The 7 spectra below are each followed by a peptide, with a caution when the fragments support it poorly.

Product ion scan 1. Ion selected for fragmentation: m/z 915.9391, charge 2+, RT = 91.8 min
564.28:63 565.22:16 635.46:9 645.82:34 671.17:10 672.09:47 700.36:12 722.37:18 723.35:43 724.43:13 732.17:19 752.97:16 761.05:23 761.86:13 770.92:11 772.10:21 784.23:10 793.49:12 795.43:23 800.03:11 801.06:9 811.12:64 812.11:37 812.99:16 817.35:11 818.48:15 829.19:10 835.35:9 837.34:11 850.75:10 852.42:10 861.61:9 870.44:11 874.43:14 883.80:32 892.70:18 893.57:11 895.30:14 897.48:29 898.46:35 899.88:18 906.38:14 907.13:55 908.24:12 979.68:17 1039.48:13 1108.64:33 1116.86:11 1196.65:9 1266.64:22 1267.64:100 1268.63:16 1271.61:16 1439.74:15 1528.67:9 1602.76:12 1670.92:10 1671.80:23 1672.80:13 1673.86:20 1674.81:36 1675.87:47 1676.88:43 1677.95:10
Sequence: (tmtpro)-SGDAC(cam)IAEYQQ(deam)AGR (confidence 0.80); (tmtpro)-SGDAC(cam)IAEYQ(deam)QAGR (confidence 0.15)
Ion assignments for the first candidate:
ion	m/z
y6	723.35
y7	852.42
y10	1196.65
y11	1267.64
y13	1439.74
b3	564.28
b4	635.46
b5	795.43
b7	979.68
b8	1108.64
b9	1271.61
b11	1528.67
p-H2O++	907.13
b3 13C	565.22
y6 13C	724.43
y11 13C	1268.63

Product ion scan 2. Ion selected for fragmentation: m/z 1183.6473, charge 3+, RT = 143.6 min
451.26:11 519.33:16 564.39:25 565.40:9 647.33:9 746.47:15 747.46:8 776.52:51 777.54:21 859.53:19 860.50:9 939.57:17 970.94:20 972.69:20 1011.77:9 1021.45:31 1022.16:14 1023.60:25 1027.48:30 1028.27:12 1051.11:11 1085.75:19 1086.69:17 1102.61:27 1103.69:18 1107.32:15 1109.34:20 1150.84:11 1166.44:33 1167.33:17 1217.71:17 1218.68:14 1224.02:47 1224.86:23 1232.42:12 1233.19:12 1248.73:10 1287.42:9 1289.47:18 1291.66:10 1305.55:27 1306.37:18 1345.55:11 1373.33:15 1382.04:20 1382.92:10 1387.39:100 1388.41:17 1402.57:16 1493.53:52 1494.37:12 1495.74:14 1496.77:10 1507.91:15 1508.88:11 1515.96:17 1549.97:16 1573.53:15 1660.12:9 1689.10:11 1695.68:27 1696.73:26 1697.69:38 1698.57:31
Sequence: no peptide assigned

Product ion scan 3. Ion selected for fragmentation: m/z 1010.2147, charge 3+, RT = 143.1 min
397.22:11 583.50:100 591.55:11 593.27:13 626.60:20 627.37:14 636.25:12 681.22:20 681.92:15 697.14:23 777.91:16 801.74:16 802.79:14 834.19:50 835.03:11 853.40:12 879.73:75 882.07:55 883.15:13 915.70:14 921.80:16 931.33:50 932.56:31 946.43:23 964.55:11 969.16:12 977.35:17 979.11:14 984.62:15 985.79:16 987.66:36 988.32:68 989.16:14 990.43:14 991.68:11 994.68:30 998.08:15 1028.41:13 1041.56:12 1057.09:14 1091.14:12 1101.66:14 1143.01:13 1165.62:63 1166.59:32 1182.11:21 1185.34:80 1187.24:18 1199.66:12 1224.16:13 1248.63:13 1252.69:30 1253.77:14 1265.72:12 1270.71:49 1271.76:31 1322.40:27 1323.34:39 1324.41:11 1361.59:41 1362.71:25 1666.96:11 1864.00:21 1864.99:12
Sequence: (tmtpro)-FTLVLYGTAPEGLPVPPESSGC(cam)K(tmtpro) with an M+1 precursor (confidence 0.85)
Ion assignments:
ion	m/z
y8	1165.62
y8++	583.50
y10	1361.59
y14++	879.73
y20++	1182.11
b6	1041.56
b8	1199.66
b9	1270.71
b12++	777.91
b13	1666.96
b13++	834.19
y2-H2O	593.27
b9-H2O	1252.69
y8 13C	1166.59
b9-H2O 13C	1253.77
b9 13C	1271.76
y10 13C	1362.71

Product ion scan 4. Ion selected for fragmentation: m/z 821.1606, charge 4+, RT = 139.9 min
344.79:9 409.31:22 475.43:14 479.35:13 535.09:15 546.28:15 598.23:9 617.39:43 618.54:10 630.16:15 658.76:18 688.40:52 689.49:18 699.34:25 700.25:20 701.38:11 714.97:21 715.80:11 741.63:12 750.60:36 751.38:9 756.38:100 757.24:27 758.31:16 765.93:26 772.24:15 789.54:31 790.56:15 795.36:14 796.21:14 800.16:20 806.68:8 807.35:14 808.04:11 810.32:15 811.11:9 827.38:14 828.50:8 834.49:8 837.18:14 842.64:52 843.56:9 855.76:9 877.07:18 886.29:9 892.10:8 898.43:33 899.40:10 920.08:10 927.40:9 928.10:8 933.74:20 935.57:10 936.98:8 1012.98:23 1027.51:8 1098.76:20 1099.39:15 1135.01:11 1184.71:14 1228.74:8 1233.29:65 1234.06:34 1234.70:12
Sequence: (tmtpro)-GLAAAEPTAN(deam)GGLALASIEDQGAAAGGYC(cam)GSR (confidence 0.90)
Ion assignments:
ion	m/z
y4	479.35
y6	699.34
y7	756.38
y8	827.38
y9	898.43
y16++	800.16
y18++	892.10
y19++	927.40
y23++	1098.76
y26++	1233.29
b2	475.43
b4	617.39
b5	688.40
b14++	750.60
b16++	842.64
b17++	886.29
y8-NH3	810.32
b17-H2O++	877.07
b18-H2O++	933.74
a6	789.54
y25++ or b10-NH3	1184.71
b4 13C	618.54
b5 13C	689.49
y7 13C	757.24
y8 13C	828.50
y9 13C	899.40

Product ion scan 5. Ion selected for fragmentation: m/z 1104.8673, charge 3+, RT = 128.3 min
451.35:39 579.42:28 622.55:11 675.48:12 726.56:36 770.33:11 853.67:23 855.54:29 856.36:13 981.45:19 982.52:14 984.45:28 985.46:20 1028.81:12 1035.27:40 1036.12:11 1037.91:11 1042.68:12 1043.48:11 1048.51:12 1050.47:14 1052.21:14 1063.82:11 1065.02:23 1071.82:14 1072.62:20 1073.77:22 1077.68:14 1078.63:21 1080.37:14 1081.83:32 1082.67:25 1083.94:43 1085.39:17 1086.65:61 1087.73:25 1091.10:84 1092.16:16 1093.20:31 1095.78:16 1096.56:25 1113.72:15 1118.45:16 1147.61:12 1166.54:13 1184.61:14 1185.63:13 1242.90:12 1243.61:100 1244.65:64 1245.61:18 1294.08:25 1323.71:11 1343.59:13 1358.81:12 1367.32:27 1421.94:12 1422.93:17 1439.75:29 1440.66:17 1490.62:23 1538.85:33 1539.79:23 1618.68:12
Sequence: (tmtpro)-TTQSMQDFPVVDSEEEAEEEFQK(tmtpro) with an M+1 precursor (confidence 0.55); (tmtpro)-TTQSMQ(deam)DFPVVDSEEEAEEEFQK(tmtpro) (confidence 0.30); (tmtpro)-TTQ(deam)SMQDFPVVDSEEEAEEEFQK(tmtpro) (confidence 0.15)
Ion assignments for the first candidate:
ion	m/z
y1	451.35
y2	579.42
y3	726.56
y4	855.54
y5	984.45
y6	1113.72
y7	1184.61
y15++	1035.27
b6	981.45
b7	1096.56
b8	1243.61
b10	1439.75
b11	1538.85
b21++	1367.32
b7-H2O	1078.63
b17-H2O++	1091.10
y17++ or y7-H2O	1166.54
y4 13C	856.36
b6 13C	982.52
y5 13C	985.46
y7 13C	1185.63
b8 13C	1244.65
b10 13C	1440.66
b11 13C	1539.79

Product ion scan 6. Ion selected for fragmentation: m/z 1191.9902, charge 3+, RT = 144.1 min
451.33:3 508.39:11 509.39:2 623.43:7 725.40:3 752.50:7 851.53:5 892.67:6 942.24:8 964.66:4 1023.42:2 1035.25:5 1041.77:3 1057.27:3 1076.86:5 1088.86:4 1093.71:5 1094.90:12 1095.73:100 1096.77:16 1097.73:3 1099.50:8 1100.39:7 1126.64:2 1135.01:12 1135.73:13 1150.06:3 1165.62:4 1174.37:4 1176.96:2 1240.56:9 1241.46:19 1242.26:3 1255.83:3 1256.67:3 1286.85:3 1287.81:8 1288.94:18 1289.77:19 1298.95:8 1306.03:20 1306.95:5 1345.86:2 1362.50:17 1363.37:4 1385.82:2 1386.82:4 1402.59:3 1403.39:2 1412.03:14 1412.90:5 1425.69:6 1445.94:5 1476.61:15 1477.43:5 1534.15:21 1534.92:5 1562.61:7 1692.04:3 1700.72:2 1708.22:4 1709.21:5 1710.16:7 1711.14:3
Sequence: (tmtpro)-SGFEPASLK(tmtpro)EEVGEEAIVELVEN(deam)GK(tmtpro) (confidence 0.98)
Ion assignments:
ion	m/z
y1	451.33
y2	508.39
y3	623.43
y4	752.50
y5	851.53
y6	964.66
y13	1692.04
b4	725.40
b11++	892.67
b12++	942.24
b14++	1035.25
b16++	1135.01
b20++	1362.50
b21++	1412.03
b22++	1476.61
b23++	1534.15
b24++	1562.61
y9-H2O	1287.81
y17++ or b18++	1241.46
y18-H2O++ or y9-NH3	1288.94
b19++ or y9	1306.03
y2 13C	509.39

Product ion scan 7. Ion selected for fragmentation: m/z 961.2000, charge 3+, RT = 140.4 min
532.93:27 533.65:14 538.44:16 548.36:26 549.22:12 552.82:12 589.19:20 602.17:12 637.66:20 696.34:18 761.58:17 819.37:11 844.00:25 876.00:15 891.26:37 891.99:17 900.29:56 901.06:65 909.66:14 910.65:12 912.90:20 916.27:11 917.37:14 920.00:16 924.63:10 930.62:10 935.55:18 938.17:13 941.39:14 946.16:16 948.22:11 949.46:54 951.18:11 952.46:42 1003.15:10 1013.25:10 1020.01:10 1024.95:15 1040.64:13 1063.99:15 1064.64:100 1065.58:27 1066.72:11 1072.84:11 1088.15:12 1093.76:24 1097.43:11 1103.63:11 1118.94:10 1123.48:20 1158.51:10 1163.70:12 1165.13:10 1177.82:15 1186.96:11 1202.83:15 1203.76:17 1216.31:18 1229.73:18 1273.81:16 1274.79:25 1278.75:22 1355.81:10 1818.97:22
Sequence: (tmtpro)-AVQLMQQVASN(deam)GATLPSALSASK(tmtpro) (confidence 0.75); (tmtpro)-AVQLMQQ(deam)VASNGATLPSALSASK(tmtpro) (confidence 0.05)
Ion assignments for the first candidate:
ion	m/z
y2	538.44
y4	696.34
y8	1064.64
y8++	532.93
y9	1177.82
y10	1278.75
y13++	761.58
b7	1103.63
b8	1202.83
b9	1273.81
b15++	909.66
b19++	1093.76
b22++	1216.31
b14-H2O++	844.00
b15-H2O++	900.29
b21-H2O++	1163.70
b16-H2O++ or y7-H2O	949.46
y8 13C	1065.58

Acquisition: Sample organism: Homo sapiens. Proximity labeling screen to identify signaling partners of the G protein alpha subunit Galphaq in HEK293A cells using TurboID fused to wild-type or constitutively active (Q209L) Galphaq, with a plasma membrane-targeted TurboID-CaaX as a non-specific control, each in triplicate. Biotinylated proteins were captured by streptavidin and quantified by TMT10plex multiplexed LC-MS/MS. Recorded for this sample: strain: HEK293A; material: cells; extract: streptavidin pulldown of biotinylated proteins; multiplexed conditions: Galphaq(Q209L)-TurboID, Galphaq(wild type)-TurboID, TurboID-CaaX control. The digestion used trypsin. Acquisition details: instrument Orbitrap Fusion, fragmentation CID. Expect fragment mass errors of up to 0.5 m/z.